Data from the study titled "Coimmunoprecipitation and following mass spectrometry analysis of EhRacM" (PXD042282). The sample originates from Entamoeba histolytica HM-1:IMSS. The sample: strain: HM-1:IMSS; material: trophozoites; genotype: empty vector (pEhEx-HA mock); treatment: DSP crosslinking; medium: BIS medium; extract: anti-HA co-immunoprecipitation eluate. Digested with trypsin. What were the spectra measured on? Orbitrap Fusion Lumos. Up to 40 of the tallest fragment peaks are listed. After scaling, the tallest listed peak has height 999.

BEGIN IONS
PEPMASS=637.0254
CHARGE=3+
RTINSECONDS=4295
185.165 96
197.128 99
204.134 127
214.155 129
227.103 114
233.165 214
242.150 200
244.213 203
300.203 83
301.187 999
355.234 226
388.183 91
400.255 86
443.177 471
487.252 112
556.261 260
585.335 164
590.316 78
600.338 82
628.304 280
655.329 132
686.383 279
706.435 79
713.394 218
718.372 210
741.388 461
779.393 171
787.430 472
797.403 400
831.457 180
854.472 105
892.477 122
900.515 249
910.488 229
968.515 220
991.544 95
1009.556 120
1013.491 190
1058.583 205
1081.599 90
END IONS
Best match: QLLPETDIVITTANVPGK (high)
Modified residues: none
Error: -1.3 ppm
Matched intensity: 63%
Bond coverage: 11 of 17
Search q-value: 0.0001
Marked peaks:
ion	m/z
y2	204.134
y3	301.187
y4	400.255
y6	585.335
y7	686.383
y8	787.430
y9	900.515
b2	242.150
b3	355.234
b7	797.403
b8	910.488
b9	1009.556
b7-H2O	779.393
b8-H2O	892.477
b9-H2O	991.544
a2	214.155
VP internal	197.128
PE internal	227.103
TTAN internal	388.183
PETD internal	443.177
PETDI internal	556.261
PETDIV internal	655.329
Probable co-eluting peptide: IRDENIINLIQNETVK, charge 3, m/z 638.02; its peaks: y5 590.316, b5 628.304, y6 718.372, b6 741.388, y7 831.457, b7 854.472, b8 968.515, y9 1058.583, b9 1081.599